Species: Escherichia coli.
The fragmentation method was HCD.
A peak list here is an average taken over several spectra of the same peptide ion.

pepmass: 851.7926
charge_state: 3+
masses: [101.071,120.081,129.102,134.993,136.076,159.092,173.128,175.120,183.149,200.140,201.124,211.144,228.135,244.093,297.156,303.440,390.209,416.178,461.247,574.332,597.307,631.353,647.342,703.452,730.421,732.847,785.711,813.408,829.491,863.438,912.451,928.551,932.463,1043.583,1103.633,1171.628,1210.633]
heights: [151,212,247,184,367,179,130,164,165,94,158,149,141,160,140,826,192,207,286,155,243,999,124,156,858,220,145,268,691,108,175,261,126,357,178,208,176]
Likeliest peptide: EGGVNDLKNIGLTAQDVVVGIAASGR
Probability: 99%
Elemental formula: C108H185N33O38; Matched intensity: 60%; Order not fixed by the main ion series: E1-G3, V4-K8, N9-L12, T13-A14, A23-G25
Peak identities:
101.071,immonium Q
175.120,y1
200.140,int NI-CO
228.135,int NI
244.093,b3
390.209,y4
416.178,int TAQD
461.247,y5
574.332,y6
597.307,b12-NH3²⁺
631.353,y7
647.342,b13-H2O²⁺
730.421,y8
813.408,b8
829.491,y9
928.551,y10
1043.583,y11
1171.628,y12
1210.633,b12